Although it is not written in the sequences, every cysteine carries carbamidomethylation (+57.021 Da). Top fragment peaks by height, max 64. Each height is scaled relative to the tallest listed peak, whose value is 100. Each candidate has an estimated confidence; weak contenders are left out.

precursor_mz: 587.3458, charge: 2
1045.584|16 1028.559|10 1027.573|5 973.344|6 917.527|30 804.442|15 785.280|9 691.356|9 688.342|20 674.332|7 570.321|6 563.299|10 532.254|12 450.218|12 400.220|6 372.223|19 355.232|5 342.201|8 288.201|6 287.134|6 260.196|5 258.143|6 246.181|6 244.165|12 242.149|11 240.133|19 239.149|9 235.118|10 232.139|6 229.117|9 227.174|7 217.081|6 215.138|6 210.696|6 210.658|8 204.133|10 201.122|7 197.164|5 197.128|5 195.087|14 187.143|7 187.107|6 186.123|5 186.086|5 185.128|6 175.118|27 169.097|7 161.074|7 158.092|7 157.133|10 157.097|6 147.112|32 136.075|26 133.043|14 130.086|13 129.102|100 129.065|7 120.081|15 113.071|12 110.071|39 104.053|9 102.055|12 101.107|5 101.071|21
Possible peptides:
* KQLLQLSSEK, probability 99%
Intensity explained: 43%
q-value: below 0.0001
From protein: Vigilin-like (LOC116290901, A0A6P8HFY0)
Location: 727-736
Measured neutral mass: 1172.677 Da
Fragment assignments:
1045.584|16(y9) 1028.559|10(y9-NH3) 1027.573|5(b9) 973.344|6(unassigned) 917.527|30(y8) 804.442|15(y7) 785.280|9(unassigned) 691.356|9(y6) 688.342|20(unassigned) 674.332|7(y6-NH3) 570.321|6(unassigned) 563.299|10(y5) 532.254|12(unassigned) 450.218|12(y4) 400.220|6(unassigned) 372.223|19(unassigned) 355.232|5(int(QLL)) 342.201|8(unassigned) 288.201|6(unassigned) 287.134|6(unassigned) 260.196|5(unassigned) 258.143|6(y2-H2O) 246.181|6(unassigned) 244.165|12(unassigned) 242.149|11(unassigned) 240.133|19(b2-NH3) 239.149|9(b2-H2O) 235.118|10(unassigned) 232.139|6(unassigned) 229.117|9(unassigned) 227.174|7(unassigned) 217.081|6(unassigned) 215.138|6(unassigned) 210.696|6(unassigned) 210.658|8(unassigned) 204.133|10(unassigned) 201.122|7(unassigned) 197.164|5(unassigned) 197.128|5(unassigned) 195.087|14(unassigned) 187.143|7(unassigned) 187.107|6(unassigned) 186.123|5(unassigned) 186.086|5(unassigned) 185.128|6(unassigned) 175.118|27(unassigned) 169.097|7(unassigned) 161.074|7(unassigned) 158.092|7(unassigned) 157.133|10(unassigned) 157.097|6(unassigned) 147.112|32(y1) 136.075|26(unassigned) 133.043|14(unassigned) 130.086|13(y1-NH3) 129.102|100(y1-H2O) 129.065|7(unassigned) 120.081|15(unassigned) 113.071|12(unassigned) 110.071|39(unassigned) 104.053|9(unassigned) 102.055|12(E immonium) 101.107|5(a1) 101.071|21(Q immonium)

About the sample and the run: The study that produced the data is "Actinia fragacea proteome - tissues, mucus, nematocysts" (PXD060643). Biological source: Actinia fragacea. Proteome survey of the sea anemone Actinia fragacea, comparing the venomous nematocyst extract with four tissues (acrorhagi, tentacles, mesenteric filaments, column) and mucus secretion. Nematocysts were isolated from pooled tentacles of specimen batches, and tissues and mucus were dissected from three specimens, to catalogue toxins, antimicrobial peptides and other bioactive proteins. Sample details: material: nematocysts; extract: SDT buffer protein extract, trypsin digest. Peptides were produced with trypsin as the protease. Instrument: Q Exactive HF.